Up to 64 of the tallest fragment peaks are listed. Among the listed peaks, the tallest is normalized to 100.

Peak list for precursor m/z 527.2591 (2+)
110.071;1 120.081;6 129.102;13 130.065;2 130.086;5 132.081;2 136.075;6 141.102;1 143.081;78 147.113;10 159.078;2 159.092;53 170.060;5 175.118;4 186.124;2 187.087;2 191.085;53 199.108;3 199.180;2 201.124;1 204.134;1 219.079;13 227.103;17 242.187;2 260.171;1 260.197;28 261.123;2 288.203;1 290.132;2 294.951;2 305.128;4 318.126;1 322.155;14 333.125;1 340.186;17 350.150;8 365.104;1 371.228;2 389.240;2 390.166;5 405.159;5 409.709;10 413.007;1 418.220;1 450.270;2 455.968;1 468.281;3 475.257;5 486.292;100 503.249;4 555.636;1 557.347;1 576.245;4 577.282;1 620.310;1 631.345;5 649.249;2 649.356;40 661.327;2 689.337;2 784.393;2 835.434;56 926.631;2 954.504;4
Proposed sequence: SMWYPEIK - confident, 99%
Formula: C50H72N10O13S | Calculated mass: 1052.5001 Da | Precursor mass error: +3.4 ppm | Share of listed intensity explained: 76% | Bonds covered: 6 of 7 | Taxon: Homo sapiens | Precursor neutral mass: 1052.504 Da | Order taken from the database: S1-M2
Annotation:
mz,ion
129.10,y1-H2O
130.09,y1-NH3
136.08,Imm-Y
147.11,y1
159.09,Imm-W
191.09,a2
199.11,int(PE-CO)
219.08,b2
227.10,int(PE)
242.19,y2-H2O
260.20,y2
261.12,int(YP)
290.13,int(MW-CO)
318.13,int(MW)
322.16,int(WY-CO)
340.19,int(PEI)
350.15,int(WY)
371.23,y3-H2O
389.24,y3
390.17,int(YPE)
405.16,b3
409.71,y6-NH3 2+
418.22,y6 2+
468.28,y4-H2O
486.29,y4
503.25,int(YPEI)
576.25,int(WYPE)
631.35,y5-H2O
649.36,y5
835.43,y6

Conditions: Origin (species): Homo sapiens. Peptides were produced with trypsin as the protease. The spectra were recorded with HCD fragmentation.